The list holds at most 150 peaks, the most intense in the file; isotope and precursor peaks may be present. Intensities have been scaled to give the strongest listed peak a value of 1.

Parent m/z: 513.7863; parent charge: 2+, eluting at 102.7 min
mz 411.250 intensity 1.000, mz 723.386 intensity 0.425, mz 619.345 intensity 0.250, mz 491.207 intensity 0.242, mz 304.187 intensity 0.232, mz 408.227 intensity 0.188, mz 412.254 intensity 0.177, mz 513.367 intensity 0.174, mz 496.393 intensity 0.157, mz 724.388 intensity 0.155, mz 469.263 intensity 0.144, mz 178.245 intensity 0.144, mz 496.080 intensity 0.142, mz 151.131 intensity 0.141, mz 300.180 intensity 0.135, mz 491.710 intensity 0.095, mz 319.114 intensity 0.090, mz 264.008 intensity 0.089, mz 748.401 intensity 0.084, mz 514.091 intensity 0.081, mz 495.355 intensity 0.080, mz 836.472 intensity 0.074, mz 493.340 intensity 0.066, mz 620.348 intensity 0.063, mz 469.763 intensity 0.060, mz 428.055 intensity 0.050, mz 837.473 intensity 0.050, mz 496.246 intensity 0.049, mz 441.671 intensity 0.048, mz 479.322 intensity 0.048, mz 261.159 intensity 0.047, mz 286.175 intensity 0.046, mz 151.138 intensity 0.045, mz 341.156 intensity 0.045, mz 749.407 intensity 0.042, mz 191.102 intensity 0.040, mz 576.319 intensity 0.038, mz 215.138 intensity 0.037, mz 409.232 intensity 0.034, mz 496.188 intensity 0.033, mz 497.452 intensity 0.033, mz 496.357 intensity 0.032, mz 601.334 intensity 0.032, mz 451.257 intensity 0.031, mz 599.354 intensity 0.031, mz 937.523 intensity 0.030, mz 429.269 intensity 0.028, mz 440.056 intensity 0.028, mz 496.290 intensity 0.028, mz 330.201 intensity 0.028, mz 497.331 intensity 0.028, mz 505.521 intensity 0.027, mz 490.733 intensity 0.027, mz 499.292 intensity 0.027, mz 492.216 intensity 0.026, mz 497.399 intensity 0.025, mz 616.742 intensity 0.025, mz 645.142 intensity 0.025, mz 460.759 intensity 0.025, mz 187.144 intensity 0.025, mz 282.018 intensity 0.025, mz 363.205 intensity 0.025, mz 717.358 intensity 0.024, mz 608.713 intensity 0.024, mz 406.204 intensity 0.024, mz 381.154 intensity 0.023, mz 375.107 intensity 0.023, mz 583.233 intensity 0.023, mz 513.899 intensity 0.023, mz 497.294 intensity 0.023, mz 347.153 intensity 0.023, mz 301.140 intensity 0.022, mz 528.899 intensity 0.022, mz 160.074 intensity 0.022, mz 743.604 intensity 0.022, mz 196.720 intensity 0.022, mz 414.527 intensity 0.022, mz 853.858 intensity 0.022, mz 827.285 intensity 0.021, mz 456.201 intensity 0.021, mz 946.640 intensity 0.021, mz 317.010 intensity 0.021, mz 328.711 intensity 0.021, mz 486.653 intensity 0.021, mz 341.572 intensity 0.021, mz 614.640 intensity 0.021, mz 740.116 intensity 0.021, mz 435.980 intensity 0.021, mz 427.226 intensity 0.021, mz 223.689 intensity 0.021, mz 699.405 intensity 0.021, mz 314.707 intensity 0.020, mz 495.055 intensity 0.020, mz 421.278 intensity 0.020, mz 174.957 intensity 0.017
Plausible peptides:
1. FLFPAFLTA (99%)
Formula: C54H75N9O11; Intensity explained: 29%
Ion assignments:
y2 191.102
b2 261.159
y3-H2O 286.175
y3 304.187
b3 408.227
b3 iso1 409.232
y4 451.257
b5 576.319
y6-H2O 601.334
y6 619.345
y6 iso1 620.348
b6 723.386
b6 iso1 724.388
y7-H2O 748.401
y7-H2O iso1 749.407
b7 836.472
b7 iso1 837.473
b8 937.523

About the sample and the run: The sample comes from Homo sapiens. HLA class I immunoaffinity purification with pan-HLA antibody W6/32 from CD34-enriched progenitor cells; peptides separated on 25 cm PepMap nano-LC column, 90 min gradient, Orbitrap Fusion Lumos, data-dependent top-speed CID, m/z 400–650. Experimental condition: material: CD34-enriched hematopoietic progenitor cells from mobilized blood; clinical group: benign (no hematological malignancy); extract: HLA class I peptides (W6/32 immunoaffinity); method: nano-LC-MS/MS, Orbitrap Fusion Lumos, CID, positive. The experiment did not involve protease digestion of the sample. Frag. method: CID.